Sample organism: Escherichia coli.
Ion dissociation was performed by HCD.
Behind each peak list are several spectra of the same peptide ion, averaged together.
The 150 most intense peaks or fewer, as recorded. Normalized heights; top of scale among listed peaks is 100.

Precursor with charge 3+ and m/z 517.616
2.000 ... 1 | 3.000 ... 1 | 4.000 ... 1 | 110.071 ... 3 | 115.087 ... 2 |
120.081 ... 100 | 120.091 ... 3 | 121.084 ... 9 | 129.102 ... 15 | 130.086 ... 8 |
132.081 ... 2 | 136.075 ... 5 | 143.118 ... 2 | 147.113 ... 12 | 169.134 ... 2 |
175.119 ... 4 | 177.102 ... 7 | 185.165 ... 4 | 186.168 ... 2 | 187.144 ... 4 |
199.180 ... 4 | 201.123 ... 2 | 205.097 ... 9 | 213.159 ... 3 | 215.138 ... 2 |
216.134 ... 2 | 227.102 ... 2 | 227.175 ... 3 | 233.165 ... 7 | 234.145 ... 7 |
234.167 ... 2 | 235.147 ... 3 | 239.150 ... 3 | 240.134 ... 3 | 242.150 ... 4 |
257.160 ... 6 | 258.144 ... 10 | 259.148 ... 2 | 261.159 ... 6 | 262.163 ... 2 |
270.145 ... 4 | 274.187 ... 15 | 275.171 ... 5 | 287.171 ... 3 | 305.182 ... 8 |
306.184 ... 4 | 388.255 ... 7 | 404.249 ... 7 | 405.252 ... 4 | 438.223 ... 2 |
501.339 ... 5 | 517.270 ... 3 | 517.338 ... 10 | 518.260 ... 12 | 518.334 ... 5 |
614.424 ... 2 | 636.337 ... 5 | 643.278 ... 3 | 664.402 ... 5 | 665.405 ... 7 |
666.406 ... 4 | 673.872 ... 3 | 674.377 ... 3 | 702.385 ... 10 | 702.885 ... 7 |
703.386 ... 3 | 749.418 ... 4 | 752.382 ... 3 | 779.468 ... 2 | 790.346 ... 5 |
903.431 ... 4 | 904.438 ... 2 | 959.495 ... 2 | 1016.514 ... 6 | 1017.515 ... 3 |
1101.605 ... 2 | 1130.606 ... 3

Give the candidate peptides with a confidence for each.
FGAGREGDFLLLQK
P(correct): 99%

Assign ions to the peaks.
- y1, 147.113
- y2, 275.171
- y3, 388.255
- y4, 501.339
- y5, 614.424
- y12 2+, 673.872
- y13 2+, 702.385
- b2, 205.097
- b8, 790.346
- y1-H2O, 129.102
- y1-NH3, 130.086
- y2-H2O, 257.160
- y2-NH3, 258.144
- a2, 177.102
- int LL-CO, 199.180
- int LL, 227.175
- int FL-CO, 233.165
- int LQ, 242.150
- int FL, 261.159
- Imm-F, 120.081
- Imm-F 13C, 121.084
- int FL-CO 13C, 234.167
- y2-NH3 13C, 259.148
- int FL 13C, 262.163
- y12 2+ 13C, 674.377
- y13 2+ 13C, 702.885
- y13 2+ 13C2, 703.386

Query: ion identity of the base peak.
That's Imm-F at m/z 120.081, in other words the immonium ion of phenylalanine.

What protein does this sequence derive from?
Bifunctional riboflavin kinase/FMN adenylyltransferase (ribF, P0AG40), residues 129 to 142.

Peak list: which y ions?
y1, y2, y3, y4, y5, y12 and y13.